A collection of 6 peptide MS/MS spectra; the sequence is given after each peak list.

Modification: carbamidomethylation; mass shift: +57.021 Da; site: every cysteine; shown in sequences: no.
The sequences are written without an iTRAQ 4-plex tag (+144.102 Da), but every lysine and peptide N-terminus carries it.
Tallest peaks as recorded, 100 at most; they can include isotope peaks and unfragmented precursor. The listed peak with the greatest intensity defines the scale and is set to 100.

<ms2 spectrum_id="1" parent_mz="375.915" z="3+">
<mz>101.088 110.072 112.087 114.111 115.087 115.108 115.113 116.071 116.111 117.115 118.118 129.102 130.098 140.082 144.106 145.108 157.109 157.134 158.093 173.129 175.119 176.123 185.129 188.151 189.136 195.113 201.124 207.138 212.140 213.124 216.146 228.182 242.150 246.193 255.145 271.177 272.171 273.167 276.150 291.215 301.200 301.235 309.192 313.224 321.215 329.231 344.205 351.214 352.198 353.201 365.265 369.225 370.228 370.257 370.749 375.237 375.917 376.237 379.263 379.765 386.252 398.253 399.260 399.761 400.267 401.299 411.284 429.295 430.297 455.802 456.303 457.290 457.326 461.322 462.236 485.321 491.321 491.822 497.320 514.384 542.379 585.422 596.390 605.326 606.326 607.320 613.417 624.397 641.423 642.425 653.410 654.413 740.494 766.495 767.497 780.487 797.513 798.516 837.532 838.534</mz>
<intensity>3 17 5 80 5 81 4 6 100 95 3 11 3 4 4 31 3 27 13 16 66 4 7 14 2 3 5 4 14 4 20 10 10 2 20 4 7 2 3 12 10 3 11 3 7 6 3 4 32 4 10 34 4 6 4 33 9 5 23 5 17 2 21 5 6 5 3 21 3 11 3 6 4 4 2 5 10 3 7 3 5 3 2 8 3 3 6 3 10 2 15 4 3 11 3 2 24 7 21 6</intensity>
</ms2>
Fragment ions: [(175.119, "y1 +R"), (272.171, "y2 +P"), (369.225, "y3 +P"), (641.423, "y4 +K"), (321.215, "y4²⁺"), (740.494, "y5 +V"), (370.749, "y5²⁺"), (797.513, "y6 +G"), (399.260, "y6²⁺"), (455.802, "y7²⁺ +I"), (216.146, "b1 +A"), (329.231, "b2 +I"), (386.252, "b3 +G"), (485.321, "b4 +V"), (379.263, "b5²⁺ +K"), (157.109, "y1-H2O"), (158.093, "y1-NH3"), (255.145, "y2-NH3"), (351.214, "y3-H2O"), (352.198, "y3-NH3"), (624.397, "y4-NH3"), (780.487, "y6-NH3"), (370.257, "b5-H2O²⁺"), (188.151, "a1"), (301.235, "a2"), (457.326, "a4"), (375.917, "parent³⁺"), (195.113, "PP internal"), (429.295, "GVK internal"), (542.379, "IGVK internal"), (112.087, "imm(R-NH3)"), (145.108, "intact tag"), (114.111, "reporter ion"), (115.108, "reporter ion"), (115.113, "reporter ion"), (116.111, "reporter ion"), (117.115, "reporter ion"), (118.118, "reporter ion 13C"), (176.123, "y1 13C"), (353.201, "y3-NH3 13C"), (370.228, "y3 13C"), (379.765, "b5²⁺ 13C"), (399.761, "y6²⁺ 13C"), (430.297, "GVK internal 13C"), (456.303, "y7²⁺ 13C"), (642.425, "y4 13C"), (798.516, "y6 13C")]
Candidate sequences:
- AIGVKPPR (prob. 0.99)
Elemental formula: C46[13C]6H92N14[15N]2O11 | Protein's organism: Mus musculus | Observed mass: 1124.723 Da

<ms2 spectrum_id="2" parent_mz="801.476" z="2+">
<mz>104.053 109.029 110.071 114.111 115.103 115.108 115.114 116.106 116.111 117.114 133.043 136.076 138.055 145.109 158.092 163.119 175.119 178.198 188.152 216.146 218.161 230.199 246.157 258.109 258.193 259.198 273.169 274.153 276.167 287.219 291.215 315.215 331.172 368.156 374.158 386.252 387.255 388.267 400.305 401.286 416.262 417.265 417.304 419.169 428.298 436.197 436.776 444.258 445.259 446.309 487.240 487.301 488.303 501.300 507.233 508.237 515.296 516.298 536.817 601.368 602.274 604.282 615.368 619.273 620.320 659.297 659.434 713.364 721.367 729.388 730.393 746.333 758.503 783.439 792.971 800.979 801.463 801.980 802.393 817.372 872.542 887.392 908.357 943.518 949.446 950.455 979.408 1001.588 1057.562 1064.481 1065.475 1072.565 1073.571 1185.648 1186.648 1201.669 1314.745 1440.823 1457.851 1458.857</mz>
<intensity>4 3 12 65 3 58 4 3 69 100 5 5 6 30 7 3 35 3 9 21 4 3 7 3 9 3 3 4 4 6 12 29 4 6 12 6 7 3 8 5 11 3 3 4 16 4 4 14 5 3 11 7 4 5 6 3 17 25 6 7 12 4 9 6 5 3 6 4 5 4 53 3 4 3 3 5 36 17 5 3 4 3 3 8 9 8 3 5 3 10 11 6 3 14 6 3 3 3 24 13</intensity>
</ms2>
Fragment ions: [(175.119, "y1 +R"), (401.286, "y3 +LL"), (601.368, "y5 +AE"), (943.518, "y8 +VNE"), (1072.565, "y9 +E"), (1185.648, "y10 +L"), (417.304, "b1 +K"), (659.434, "b3 +LE"), (758.503, "b4 +V"), (872.542, "b5 +N"), (436.776, "b5²⁺"), (1001.588, "b6 +E"), (501.300, "b6²⁺"), (536.817, "b7²⁺ +A"), (1201.669, "b8 +E"), (1314.745, "b9 +L"), (158.092, "y1-NH3"), (792.971, "parent-NH3²⁺"), (145.109, "intact tag"), (114.111, "reporter ion"), (115.103, "reporter ion"), (115.108, "reporter ion"), (115.114, "reporter ion"), (116.106, "reporter ion"), (116.111, "reporter ion"), (117.114, "reporter ion"), (1073.571, "y9 13C"), (1186.648, "y10 13C")]
Candidate sequences:
- KLEVNEAELLR (prob. 0.99)
Elemental formula: C65[13C]6H124N18[15N]2O21 | Protein's organism: Mus musculus | Observed mass: 1600.937 Da

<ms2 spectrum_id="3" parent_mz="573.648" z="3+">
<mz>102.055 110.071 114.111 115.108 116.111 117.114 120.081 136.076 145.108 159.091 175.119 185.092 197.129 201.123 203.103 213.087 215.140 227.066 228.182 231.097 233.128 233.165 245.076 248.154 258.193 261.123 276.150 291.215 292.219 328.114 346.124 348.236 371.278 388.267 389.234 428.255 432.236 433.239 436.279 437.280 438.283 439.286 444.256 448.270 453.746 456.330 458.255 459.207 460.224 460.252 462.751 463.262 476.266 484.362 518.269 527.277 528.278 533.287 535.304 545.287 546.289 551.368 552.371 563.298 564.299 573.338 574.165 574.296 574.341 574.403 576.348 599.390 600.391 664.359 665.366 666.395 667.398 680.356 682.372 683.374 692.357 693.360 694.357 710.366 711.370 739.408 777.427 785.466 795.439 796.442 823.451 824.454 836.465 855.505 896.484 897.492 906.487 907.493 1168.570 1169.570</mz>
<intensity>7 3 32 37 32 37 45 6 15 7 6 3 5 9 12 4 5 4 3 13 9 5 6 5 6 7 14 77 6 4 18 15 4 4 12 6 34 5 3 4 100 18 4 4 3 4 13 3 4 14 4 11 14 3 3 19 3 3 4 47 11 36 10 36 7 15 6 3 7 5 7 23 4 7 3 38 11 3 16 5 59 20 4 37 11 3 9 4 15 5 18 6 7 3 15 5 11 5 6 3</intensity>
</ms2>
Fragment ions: [(291.215, "y1 +K"), (438.283, "y2 +F"), (551.368, "y3 +L"), (666.395, "y4 +D"), (795.439, "y5 +E"), (896.484, "y6 +T"), (276.150, "b1 +M"), (389.234, "b2 +L"), (476.266, "b3 +S"), (563.298, "b4 +S"), (710.366, "b5 +F"), (823.451, "b6 +L"), (1168.570, "b9 +TED"), (777.427, "y5-H2O"), (458.255, "b3-H2O"), (545.287, "b4-H2O"), (692.357, "b5-H2O"), (906.487, "b7-H2O"), (248.154, "a1"), (448.270, "a3"), (535.304, "a4"), (682.372, "a5"), (197.129, "LT-H2O internal"), (201.123, "LS internal"), (203.103, "TE-CO internal"), (213.087, "TE-H2O internal"), (215.140, "LT internal"), (227.066, "ED-H2O internal"), (231.097, "TE internal"), (245.076, "ED internal"), (328.114, "TED-H2O internal"), (346.124, "TED internal"), (459.207, "LTED internal"), (102.055, "imm(E)"), (120.081, "imm(F)"), (145.108, "intact tag"), (114.111, "reporter ion"), (115.108, "reporter ion"), (116.111, "reporter ion"), (117.114, "reporter ion"), (292.219, "y1 13C"), (439.286, "y2 13C"), (546.289, "b4-H2O 13C"), (552.371, "y3 13C"), (564.299, "b4 13C"), (667.398, "y4 13C"), (683.374, "a5 13C"), (693.360, "b5-H2O 13C"), (694.357, "b5-H2O 13C2"), (711.370, "b5 13C"), (796.442, "y5 13C"), (824.454, "b6 13C"), (897.492, "y6 13C"), (907.493, "b7-H2O 13C"), (1169.570, "b9 13C")]
Candidate sequences:
- MLSSFLTEDLFK (prob. 0.99)
Elemental formula: C74[13C]6H127N15[15N]2O22S | Protein's organism: Mus musculus | Observed mass: 1717.922 Da

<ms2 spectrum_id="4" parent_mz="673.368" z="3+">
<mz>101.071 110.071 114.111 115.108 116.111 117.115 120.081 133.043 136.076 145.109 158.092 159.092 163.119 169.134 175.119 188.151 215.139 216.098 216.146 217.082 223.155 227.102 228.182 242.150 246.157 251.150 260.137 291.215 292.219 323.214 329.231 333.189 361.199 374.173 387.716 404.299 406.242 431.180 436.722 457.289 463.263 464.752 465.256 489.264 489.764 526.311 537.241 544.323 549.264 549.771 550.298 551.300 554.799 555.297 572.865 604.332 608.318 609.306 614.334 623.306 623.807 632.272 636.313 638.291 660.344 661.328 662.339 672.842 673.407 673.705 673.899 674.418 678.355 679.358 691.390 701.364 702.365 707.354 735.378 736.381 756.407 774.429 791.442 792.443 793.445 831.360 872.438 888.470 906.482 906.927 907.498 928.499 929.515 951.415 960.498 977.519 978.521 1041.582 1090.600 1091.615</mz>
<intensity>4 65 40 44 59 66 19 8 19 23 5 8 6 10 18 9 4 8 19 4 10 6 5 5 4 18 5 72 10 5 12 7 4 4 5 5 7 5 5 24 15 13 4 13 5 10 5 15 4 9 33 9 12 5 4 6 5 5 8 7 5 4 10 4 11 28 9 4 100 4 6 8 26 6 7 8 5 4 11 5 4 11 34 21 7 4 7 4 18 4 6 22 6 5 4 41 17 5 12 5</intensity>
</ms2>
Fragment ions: [(291.215, "y1 +K"), (406.242, "y2 +D"), (463.263, "y3 +G"), (550.298, "y4 +S"), (678.355, "y5 +Q"), (791.442, "y6 +L"), (928.499, "y7 +H"), (464.752, "y7²⁺"), (1041.582, "y8 +L"), (216.146, "b1 +A"), (329.231, "b2 +I"), (457.289, "b3 +Q"), (544.323, "b4 +S"), (691.390, "b5 +F"), (906.482, "b7 +TN"), (977.519, "b8 +A"), (1090.600, "b9 +L"), (614.334, "b10²⁺ +H"), (660.344, "y5-H2O"), (661.328, "y5-NH3"), (526.311, "b4-H2O"), (774.429, "b6-H2O"), (888.470, "b7-H2O"), (960.498, "b8-NH3"), (188.151, "a1"), (216.098, "QS internal"), (223.155, "LH-CO internal"), (242.150, "IQ internal"), (251.150, "LH internal"), (101.071, "imm(Q)"), (110.071, "imm(H)"), (120.081, "imm(F)"), (145.109, "intact tag"), (114.111, "reporter ion"), (115.108, "reporter ion"), (116.111, "reporter ion"), (117.115, "reporter ion"), (292.219, "y1 13C"), (465.256, "y7²⁺ 13C"), (551.300, "y4 13C"), (679.358, "y5 13C"), (792.443, "y6 13C"), (793.445, "y6 13C2"), (978.521, "b8 13C")]
Candidate sequences:
- AIQSFTNALHLQSGDK (prob. 0.99)
Elemental formula: C83[13C]6H144N24[15N]2O27 | Protein's organism: Mus musculus | Observed mass: 2017.082 Da

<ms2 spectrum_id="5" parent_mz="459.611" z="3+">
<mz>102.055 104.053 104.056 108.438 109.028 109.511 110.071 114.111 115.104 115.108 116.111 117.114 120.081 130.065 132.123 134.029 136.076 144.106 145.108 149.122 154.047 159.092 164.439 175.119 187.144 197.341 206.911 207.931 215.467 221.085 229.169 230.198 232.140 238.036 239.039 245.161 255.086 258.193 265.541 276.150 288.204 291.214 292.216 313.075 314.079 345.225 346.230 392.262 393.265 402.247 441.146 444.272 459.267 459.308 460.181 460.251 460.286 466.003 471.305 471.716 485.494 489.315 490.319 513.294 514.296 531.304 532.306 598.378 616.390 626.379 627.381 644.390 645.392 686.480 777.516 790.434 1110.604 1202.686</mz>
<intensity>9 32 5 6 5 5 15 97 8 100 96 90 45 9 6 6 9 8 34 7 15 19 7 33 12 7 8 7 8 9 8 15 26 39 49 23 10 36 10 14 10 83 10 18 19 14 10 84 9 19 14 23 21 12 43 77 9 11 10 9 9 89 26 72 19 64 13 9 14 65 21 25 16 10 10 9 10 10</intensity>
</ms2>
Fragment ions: [(291.214, "y1 +K"), (392.262, "y2 +T"), (489.315, "y3 +P"), (245.161, "y3²⁺"), (258.193, "b1 +L"), (444.272, "b2 +W"), (531.304, "b3 +S"), (644.390, "b4 +L"), (471.305, "y3-H2O"), (513.294, "b3-H2O"), (626.379, "b4-H2O"), (230.198, "a1"), (616.390, "a4"), (104.053, "imm(M)"), (159.092, "imm(W)"), (145.108, "intact tag"), (114.111, "reporter ion"), (115.104, "reporter ion"), (115.108, "reporter ion"), (116.111, "reporter ion"), (117.114, "reporter ion"), (292.216, "y1 13C"), (393.265, "y2 13C"), (490.319, "y3 13C"), (514.296, "b3-H2O 13C"), (532.306, "b3 13C"), (627.381, "b4-H2O 13C"), (645.392, "b4 13C")]
Candidate sequences:
- LWSLLMPTK (prob. 0.99)
Elemental formula: C60[13C]6H109N13[15N]2O14S | Protein's organism: Mus musculus | Observed mass: 1375.811 Da

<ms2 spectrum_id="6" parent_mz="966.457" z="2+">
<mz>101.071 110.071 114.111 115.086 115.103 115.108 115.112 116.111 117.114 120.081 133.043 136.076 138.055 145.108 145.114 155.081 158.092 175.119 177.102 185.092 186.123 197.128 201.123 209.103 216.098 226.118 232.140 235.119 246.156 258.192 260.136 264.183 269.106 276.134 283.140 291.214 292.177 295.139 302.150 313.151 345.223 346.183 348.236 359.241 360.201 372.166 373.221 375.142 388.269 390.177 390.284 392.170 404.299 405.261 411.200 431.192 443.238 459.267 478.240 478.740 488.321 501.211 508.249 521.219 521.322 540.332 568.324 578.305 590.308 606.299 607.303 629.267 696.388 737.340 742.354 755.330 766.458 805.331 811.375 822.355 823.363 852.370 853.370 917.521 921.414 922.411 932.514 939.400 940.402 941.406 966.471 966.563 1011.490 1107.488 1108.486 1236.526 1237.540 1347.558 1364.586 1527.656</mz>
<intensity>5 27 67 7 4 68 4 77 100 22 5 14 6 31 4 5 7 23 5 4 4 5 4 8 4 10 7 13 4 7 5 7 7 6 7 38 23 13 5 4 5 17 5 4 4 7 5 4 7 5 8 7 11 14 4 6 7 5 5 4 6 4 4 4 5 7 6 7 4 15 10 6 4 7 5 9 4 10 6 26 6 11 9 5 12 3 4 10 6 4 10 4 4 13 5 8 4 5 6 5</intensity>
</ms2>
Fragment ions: [(175.119, "y1 +R"), (232.140, "y2 +G"), (392.170, "y3 +C"), (822.355, "y7"), (1107.488, "y10 +GEV"), (1236.526, "y11 +E"), (1364.586, "y12 +Q"), (1527.656, "y13 +Y"), (292.177, "b1 +F"), (405.261, "b2 +L"), (568.324, "b3 +Y"), (696.388, "b4 +Q"), (1011.490, "b7 +EGE"), (158.092, "y1-NH3"), (375.142, "y3-NH3"), (805.331, "y7-NH3"), (1347.558, "y12-NH3"), (755.330, "y13-H2O²⁺"), (264.183, "a1"), (540.332, "a3"), (302.150, "PGF internal"), (431.192, "PGFE internal"), (101.071, "imm(Q)"), (120.081, "imm(F)"), (133.043, "imm(C(cam))"), (136.076, "imm(Y)"), (145.108, "intact tag"), (114.111, "reporter ion"), (115.103, "reporter ion"), (115.108, "reporter ion"), (115.112, "reporter ion"), (116.111, "reporter ion"), (117.114, "reporter ion"), (823.363, "y7 13C"), (1108.486, "y10 13C"), (1237.540, "y11 13C")]
Candidate sequences:
- FLYQEGEVPGFECGR (prob. 0.99)
Elemental formula: C84[13C]3H126N21[15N]O26S | Protein's organism: Mus musculus | Observed mass: 1930.899 Da

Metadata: The sample was obtained from Mus musculus. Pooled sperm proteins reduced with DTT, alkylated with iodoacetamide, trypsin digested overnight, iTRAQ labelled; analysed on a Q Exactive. Experimental condition: material: sperm; itraq mix: Cmtm4 knockout and wild type. For digestion, trypsin was used. The instrument in this experiment was Q Exactive.